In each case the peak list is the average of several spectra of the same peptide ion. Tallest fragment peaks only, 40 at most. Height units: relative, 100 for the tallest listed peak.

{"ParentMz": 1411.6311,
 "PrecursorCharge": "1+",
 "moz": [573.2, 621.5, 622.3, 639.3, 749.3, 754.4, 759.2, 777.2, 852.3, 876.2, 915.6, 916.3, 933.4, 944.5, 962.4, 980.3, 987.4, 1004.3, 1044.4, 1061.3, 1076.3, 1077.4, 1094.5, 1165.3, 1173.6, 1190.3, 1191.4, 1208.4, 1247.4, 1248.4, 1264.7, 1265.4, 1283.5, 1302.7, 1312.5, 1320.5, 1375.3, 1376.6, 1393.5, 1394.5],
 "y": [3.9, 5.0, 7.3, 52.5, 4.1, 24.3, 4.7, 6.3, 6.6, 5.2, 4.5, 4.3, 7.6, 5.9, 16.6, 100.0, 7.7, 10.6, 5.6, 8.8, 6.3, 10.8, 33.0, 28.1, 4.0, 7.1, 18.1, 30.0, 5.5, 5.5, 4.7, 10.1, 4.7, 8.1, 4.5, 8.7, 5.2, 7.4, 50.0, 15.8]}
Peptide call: VFANPEDC[+57.0215]AGFGK
Match probability: 0.99
Modifications: carbamidomethylation on C8
Formula: C62H90N16O20S
Cleavages seen: 10 of 12
From protein: Microsomal glutathione S-transferase 1 (Mgst1, P08011)
Organism: Rattus norvegicus
Order taken from the database: P5-E6, C8-A9
Annotation: 639.3 [y6], 754.4 [y7], 962.4 [y9-H2O], 980.3 [y9], 1004.3 [b9], 1061.3 [b10], 1077.4 [y10-NH3], 1094.5 [y10], 1165.3 [y11], 1208.4 [b11], 1247.4 [b12-H2O], 1248.4 [b12-H2O iso1], 1265.4 [b12], 1312.5 [y12], 1393.5 [precursor-H2O]

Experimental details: Origin (species): Rattus norvegicus. The fragments were produced by CID. Expect fragment mass errors of up to 0.5 m/z.